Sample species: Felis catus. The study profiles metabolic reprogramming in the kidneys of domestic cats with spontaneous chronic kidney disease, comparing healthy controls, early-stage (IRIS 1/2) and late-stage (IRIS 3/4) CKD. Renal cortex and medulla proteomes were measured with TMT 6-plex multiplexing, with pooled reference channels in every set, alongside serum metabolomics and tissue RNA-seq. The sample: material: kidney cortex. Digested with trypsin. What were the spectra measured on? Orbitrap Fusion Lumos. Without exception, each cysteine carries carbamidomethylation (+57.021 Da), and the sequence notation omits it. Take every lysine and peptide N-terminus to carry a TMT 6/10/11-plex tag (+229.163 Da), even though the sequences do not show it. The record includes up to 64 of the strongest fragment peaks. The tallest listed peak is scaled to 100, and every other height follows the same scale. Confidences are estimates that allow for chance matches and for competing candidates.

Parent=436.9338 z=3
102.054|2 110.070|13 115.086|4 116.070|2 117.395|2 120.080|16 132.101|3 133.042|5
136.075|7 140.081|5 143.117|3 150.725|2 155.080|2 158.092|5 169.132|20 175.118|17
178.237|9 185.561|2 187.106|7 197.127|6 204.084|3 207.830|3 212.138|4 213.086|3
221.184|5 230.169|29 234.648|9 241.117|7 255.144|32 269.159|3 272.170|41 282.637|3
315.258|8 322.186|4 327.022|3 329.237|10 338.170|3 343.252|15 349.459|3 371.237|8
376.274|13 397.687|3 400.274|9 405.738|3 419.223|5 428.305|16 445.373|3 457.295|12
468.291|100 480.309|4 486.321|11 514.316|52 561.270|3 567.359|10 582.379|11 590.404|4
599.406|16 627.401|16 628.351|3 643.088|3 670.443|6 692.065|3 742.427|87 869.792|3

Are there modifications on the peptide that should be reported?
Modifications to report: none.

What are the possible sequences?
1. IGGGIDVPVPR (high)

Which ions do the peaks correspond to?
- y1-NH3, 158.092
- int. VP-CO, 169.132
- y1, 175.118
- int. VP, 197.127
- tag ion, 230.169
- y4²⁺, 234.648
- y2-NH3, 255.144
- y2, 272.170
- a1, 315.258
- b1, 343.252
- y3, 371.237
- b2, 400.274
- b3, 457.295
- y4, 468.291
- a4, 486.321
- b4, 514.316
- y5, 567.359
- a5, 599.406
- b5, 627.401
- b6, 742.427